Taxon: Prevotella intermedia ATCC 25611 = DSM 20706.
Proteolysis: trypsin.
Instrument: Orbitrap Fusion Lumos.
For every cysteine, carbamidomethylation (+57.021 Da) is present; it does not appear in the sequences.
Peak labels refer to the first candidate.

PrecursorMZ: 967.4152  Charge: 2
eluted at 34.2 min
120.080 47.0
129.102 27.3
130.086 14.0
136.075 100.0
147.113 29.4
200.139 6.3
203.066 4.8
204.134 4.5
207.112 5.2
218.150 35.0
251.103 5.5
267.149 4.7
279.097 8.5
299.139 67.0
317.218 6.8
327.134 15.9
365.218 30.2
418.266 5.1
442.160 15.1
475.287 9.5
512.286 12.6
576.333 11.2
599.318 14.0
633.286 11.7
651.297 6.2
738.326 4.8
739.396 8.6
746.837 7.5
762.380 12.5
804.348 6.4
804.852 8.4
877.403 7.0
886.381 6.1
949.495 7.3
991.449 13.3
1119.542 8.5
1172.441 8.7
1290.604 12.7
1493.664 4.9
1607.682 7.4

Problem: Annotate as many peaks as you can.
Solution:
120.080  immonium F
129.102  y1-H2O
130.086  y1-NH3
136.075  immonium Y
147.113  y1
200.139  y2-H2O
203.066  internal DS
218.150  y2
251.103  internal YS
279.097  internal YD
299.139  a2
327.134  b2
365.218  y3
442.160  b3
512.286  y4
599.318  y5
738.326  y13-NH3²⁺
746.837  y13²⁺
762.380  y6
804.348  y14²⁺
804.852  y14²⁺ isotope
877.403  y7
991.449  y8
1119.542  y9
1172.441  b10
1290.604  y11
1607.682  y14

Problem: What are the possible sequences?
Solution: {"YYDSDGNKNDYSFFAK": "very strong, 99%"}